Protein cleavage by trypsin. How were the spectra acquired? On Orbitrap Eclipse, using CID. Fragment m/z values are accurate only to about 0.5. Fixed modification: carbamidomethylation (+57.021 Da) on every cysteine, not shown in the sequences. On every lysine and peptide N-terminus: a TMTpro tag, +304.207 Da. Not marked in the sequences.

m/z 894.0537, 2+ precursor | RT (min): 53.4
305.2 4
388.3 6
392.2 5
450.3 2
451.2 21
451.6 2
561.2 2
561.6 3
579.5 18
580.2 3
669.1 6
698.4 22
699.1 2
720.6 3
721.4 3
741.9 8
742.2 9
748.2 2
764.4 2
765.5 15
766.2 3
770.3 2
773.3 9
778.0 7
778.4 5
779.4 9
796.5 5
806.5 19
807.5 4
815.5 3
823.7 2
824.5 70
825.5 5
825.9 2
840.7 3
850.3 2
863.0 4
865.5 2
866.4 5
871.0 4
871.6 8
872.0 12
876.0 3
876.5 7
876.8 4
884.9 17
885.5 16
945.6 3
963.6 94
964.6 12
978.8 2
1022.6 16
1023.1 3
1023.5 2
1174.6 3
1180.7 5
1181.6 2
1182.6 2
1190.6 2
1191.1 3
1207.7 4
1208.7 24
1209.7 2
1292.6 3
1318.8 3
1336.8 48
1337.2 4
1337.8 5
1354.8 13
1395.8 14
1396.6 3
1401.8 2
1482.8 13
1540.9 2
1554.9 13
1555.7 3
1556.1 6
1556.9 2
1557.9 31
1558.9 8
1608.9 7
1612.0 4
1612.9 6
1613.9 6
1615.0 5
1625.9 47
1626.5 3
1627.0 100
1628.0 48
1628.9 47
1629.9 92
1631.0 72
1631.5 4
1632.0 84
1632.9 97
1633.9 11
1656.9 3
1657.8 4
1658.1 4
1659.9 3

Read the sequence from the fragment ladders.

The precursor at m/z 894.0537 with charge 2+ has a neutral mass of 1786.093 Da.

y ions, from the C-terminus, starting at water plus a proton (19.018):
y1 451.2: +432.2 = K(+304.21)
y2 579.5: +128.3 = Q
y3 765.5: +186.0 = W
y5 963.6: +198.1 = perhaps P + T, or V + V (order unknown)
y6 1395.8: +432.2 = K(+304.21)
From the end of the y ladder to the whole peptide (MH+): 391.3 = S with the terminal +304.21

With a proton (1.007) as the starting point, the b ladder from the N-terminus reads:
b1 392.2: +391.2 = S with the terminal +304.21
b2 824.5: +432.3 = K(+304.21)
b4 1022.6: +198.1 = perhaps P + T, or V + V (order unknown)
b5 1208.7: +186.1 = W
b6 1336.8: +128.1 = Q
Step from the final b ion to the whole peptide (MH+ - H2O): 432.3 = K(+304.21)

Reading, N- to C-terminus: SK[198.1 Da]WQK (unresolved stretches are given as masses).

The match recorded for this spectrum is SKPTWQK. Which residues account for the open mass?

Gap 198.1 -> PT (198.100)
Peptide mass: 1786.092 Da (calculated).

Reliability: very strong, 99%
Peaks accounted for: 392.2 (b1), 451.2 (y1), 579.5 (y2), 698.4 (y6++), 765.5 (y3), 796.5 (a2), 806.5 (b2-H2O), 824.5 (b2), 825.5 (b2 isotope), 884.9 (prec-H2O++), 945.6 (y5-H2O), 963.6 (y5), 964.6 (y5 isotope), 1022.6 (b4), 1180.7 (a5), 1208.7 (b5), 1209.7 (b5 isotope), 1318.8 (b6-H2O), 1336.8 (b6), 1395.8 (y6)